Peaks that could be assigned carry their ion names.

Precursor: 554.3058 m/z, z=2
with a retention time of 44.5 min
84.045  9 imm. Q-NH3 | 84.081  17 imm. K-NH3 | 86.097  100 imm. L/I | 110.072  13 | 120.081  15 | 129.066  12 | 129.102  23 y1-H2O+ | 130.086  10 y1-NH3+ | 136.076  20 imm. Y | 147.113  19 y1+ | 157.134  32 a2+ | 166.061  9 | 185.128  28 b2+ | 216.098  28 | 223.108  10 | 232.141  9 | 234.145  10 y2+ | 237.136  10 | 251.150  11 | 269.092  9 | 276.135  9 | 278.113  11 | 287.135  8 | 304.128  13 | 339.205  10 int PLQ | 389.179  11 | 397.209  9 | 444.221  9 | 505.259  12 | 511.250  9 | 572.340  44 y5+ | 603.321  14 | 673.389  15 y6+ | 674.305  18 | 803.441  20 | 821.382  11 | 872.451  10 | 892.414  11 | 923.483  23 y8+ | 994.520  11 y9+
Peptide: IASYTPLQSK, probability 0.99
Modified residues: none | Chemical formula: C50H82N12O16 | Calculated mass: 1106.5972 Da | Backbone bonds with an ion: 6 of 9 | Protein match: Alpha-L-fucosidase 2 (PBR_1478, D8DTQ0) | Position in protein: 756-765 | Species: Segatella baroniae | Neutral mass: 1106.597 Da | Residues whose order the peaks leave open: S3-Y4, P6-Q8
Apparently also in the isolation window: TNAFYNYSK, 2+, precursor 554.26. Ions: b2+ = 216.098 | b3+ = 287.135 | y3+ = 397.209 | y4+ = 511.250 | y6+ = 821.382 | y7+ = 892.414

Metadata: The sample originates from Segatella baroniae B14. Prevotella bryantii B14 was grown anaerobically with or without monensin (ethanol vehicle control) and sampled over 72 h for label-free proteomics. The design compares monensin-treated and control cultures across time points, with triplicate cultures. Sample conditions: strain: B14; material: cells; medium: M2-B. Peptides were generated by digestion with trypsin. Instrument used: Q Exactive HF. Fragmentation used: HCD.